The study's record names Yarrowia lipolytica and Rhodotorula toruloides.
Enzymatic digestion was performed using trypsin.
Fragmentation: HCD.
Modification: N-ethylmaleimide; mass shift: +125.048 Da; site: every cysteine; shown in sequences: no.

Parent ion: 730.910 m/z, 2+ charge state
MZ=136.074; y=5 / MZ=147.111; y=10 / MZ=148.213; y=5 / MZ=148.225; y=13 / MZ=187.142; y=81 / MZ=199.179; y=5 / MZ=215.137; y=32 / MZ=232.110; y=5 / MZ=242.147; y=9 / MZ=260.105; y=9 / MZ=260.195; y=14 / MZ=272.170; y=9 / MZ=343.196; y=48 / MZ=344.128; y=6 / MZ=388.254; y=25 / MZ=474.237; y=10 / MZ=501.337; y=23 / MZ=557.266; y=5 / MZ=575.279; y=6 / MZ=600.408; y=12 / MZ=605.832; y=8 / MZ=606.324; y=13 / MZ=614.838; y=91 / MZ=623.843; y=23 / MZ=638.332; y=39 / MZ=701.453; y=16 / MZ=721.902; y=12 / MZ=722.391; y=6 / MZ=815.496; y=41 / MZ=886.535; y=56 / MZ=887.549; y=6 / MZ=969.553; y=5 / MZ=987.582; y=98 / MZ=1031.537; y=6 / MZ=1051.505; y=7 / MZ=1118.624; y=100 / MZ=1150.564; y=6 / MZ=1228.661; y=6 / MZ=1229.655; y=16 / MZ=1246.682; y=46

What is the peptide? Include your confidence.
TLQMTANTVLGALK, high

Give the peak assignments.
147.111 (y1); 260.195 (y2); 388.254 (y4); 501.337 (y5); 600.408 (y6); 701.453 (y7); 815.496 (y8); 886.535 (y9); 987.582 (y10); 1118.624 (y11); 1246.682 (y12); 623.843 (y12(2+)); 215.137 (b2); 343.196 (b3); 474.237 (b4); 575.279 (b5); 1228.661 (y12-H2O); 1229.655 (y12-NH3); 614.838 (y12-H2O(2+)); 557.266 (b5-H2O); 187.142 (a2); 721.902 (prec-H2O(2+)); 722.391 (prec-NH3(2+)); 232.110 (int(QM-CO)); 242.147 (int(LQ)); 260.105 (int(QM))

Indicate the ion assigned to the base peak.
The signal at m/z 1118.624 corresponds to y11, namely the last 11 residues (MTANTVLGALK), charge 1+.

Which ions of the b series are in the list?
b2, b3, b4 and b5.